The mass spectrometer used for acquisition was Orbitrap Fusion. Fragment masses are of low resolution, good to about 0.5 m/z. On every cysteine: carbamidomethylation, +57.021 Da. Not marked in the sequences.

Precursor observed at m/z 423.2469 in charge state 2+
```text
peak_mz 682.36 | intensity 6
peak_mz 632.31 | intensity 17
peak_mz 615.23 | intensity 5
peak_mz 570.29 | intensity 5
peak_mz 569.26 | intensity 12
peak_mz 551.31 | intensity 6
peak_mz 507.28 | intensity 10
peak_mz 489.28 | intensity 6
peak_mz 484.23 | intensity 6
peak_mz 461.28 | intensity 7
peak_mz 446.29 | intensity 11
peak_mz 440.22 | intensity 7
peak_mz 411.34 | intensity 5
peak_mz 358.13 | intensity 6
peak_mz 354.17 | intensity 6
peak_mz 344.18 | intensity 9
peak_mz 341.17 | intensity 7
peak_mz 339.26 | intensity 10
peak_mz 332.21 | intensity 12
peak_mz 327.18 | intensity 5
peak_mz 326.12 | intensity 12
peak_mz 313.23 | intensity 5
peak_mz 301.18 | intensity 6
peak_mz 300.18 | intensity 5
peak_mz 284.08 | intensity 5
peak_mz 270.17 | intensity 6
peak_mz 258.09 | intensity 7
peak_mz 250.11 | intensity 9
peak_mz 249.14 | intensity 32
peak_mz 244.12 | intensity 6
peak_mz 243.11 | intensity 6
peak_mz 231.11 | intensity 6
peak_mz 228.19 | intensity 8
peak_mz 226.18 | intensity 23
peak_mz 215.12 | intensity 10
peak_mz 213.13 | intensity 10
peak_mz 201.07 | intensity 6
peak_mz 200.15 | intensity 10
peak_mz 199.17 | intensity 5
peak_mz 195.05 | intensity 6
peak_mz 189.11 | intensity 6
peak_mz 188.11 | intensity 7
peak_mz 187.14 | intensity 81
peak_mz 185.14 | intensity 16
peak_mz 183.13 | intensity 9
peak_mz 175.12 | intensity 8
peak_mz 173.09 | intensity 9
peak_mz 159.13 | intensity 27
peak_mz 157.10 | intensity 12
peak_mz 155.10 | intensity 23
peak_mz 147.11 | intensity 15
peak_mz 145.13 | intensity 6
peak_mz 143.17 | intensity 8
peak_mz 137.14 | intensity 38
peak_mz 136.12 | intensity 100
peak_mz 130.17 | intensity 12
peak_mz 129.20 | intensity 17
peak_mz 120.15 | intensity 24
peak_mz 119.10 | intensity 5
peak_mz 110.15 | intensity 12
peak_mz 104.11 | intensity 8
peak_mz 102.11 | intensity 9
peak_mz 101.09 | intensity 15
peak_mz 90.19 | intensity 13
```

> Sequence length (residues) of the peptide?
The peptide is 7 residues long.

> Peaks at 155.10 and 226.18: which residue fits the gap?
The difference is 71.08, which corresponds to alanine (A), residue mass 71.04.

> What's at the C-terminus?
The residue is lysine (K).

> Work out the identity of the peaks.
{"155.10": "y(1)", "226.18": "y(2)", "339.26": "y(3)", "440.22": "y(4)", "569.26": "y(5)", "682.36": "y(6)", "507.28": "b(4)", "551.31": "y(5)-H2O", "489.28": "b(4)-H2O", "249.14": "a(2)", "570.29": "y(5) isotope"}

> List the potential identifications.
* YIETLAK(+8)	99%